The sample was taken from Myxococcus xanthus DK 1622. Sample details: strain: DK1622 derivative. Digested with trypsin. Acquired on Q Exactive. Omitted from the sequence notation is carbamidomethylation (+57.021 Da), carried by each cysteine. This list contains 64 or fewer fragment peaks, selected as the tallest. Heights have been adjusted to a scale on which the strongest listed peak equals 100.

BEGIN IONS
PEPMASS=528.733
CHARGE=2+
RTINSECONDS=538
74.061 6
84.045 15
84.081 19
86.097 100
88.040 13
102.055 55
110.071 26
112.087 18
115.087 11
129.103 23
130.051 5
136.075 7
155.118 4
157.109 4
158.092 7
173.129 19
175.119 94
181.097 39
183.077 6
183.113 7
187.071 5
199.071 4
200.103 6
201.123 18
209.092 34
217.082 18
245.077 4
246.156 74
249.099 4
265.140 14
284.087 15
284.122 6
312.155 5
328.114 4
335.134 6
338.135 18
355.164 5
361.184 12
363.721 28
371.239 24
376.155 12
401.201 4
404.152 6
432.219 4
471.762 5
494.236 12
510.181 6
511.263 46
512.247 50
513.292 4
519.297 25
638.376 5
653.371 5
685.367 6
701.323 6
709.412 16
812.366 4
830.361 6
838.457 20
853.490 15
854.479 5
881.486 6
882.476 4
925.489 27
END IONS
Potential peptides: {"EPEGDPADAR": "firm"}
PTMs: none; Chemical formula: C42H65N13O19; From protein: Mechanosensitive ion channel family protein (MXAN_5687, Q1D0J8); Protein's organism: Myxococcus xanthus; Order not fixed by the main ion series: E1-P2, G4-D5
Fragment assignments: 84.045 imm. E-H2O; 88.040 imm. D; 102.055 a1; 112.087 imm. R-NH3; 157.109 y1-H2O; 158.092 y1-NH3; 175.119 y1; 209.092 b2-H2O; 246.156 y2; 265.140 y5 2+; 284.122 internal PEG; 338.135 b3-H2O; 355.164 internal PADA; 361.184 y3; 432.219 y4; 510.181 b5-H2O; 511.263 y5-H2O; 512.247 y5-NH3; 701.323 y7; 830.361 y8